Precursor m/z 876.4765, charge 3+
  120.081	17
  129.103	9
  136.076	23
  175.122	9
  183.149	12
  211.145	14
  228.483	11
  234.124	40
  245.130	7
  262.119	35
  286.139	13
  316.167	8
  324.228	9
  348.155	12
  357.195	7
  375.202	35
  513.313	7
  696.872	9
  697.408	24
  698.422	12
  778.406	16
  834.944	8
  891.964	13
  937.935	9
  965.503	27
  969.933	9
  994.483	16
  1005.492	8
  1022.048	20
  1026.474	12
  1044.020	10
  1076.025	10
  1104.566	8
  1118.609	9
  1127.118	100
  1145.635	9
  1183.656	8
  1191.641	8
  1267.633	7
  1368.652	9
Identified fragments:
m/z 120.081: immonium F
m/z 136.076: immonium Y
m/z 175.122: y1
m/z 183.149: internal-LP-CO
m/z 211.145: internal-LP
m/z 234.124: a2
m/z 262.119: b2
m/z 324.228: internal-LPI
m/z 357.195: b3-H2O
m/z 375.202: b3
m/z 696.872: y14^2+
m/z 697.408: y6
m/z 698.422: b6
m/z 778.406: y15^2+
m/z 834.944: y16^2+
m/z 891.964: y17^2+
m/z 965.503: y18^2+
m/z 1022.048: y19^2+
m/z 1118.609: y21-NH3^2+
m/z 1127.118: y21^2+
m/z 1183.656: y22^2+
Sequence: NFLPILFNLYGQPVAAGDTPAPRR
Est. probability: 90%
Theoretical neutral mass: 2626.4020 Da
Mass error: +2.2 ppm
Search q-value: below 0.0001
From protein: RRP12-like protein (RRP12, Q5JTH9)
Protein's organism: Homo sapiens
Order taken from the database: N1-F2, P4-I5, G11-D18, T19-R23
Another precursor seems to contribute: VGEVTYVELLMDAEGK/2 at m/z 876.94, with b3 286.139, y9 1005.492, y10 1104.566, y11 1267.633

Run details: Source species: Homo sapiens. Digested with trypsin. MS2 spectra: HCD, acquired on Orbitrap Exploris 480.